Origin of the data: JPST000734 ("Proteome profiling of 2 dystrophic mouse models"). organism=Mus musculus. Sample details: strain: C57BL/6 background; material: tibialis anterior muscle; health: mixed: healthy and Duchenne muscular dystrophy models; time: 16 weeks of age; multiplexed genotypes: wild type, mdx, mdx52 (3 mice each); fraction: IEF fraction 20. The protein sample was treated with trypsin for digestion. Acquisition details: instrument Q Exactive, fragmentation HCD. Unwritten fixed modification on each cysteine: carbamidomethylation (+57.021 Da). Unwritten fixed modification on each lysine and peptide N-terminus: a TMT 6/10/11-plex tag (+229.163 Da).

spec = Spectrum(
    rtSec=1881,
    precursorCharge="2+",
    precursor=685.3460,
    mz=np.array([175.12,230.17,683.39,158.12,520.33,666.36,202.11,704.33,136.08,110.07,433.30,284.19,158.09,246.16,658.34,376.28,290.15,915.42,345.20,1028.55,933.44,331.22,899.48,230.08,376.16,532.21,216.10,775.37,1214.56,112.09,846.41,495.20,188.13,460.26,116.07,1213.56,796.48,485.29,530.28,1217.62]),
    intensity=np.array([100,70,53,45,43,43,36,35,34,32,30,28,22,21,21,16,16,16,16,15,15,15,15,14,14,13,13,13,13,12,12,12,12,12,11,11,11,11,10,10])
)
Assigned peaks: 175.12 is y1 +R, 666.36 is y6, 331.22 is b1 +T, 460.26 is b2 +E, 704.33 is b4 +ED, 775.37 is b5 +A, 846.41 is b6 +A, 933.44 is b7 +S, 158.09 is y1-NH3, 915.42 is b7-H2O, 112.09 is Imm-R-NH3, 136.08 is Imm-Y, 230.17 is cleaved tag
Leading candidate: TEEDAASYVR
Confidence: 99%
Lower-ranked matches: n/a
PTMs: only the fixed ones
Formula: C55[13C]4H93N14[15N]O22
Precursor mass error: +3.7 ppm
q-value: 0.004
Protein: cAMP-dependent protein kinase type I-alpha regulatory subunit (Prkar1a, Q9DBC7)
Species: Mus musculus
Neutral mass: 1368.677 Da
Termini: one end was not made by the enzyme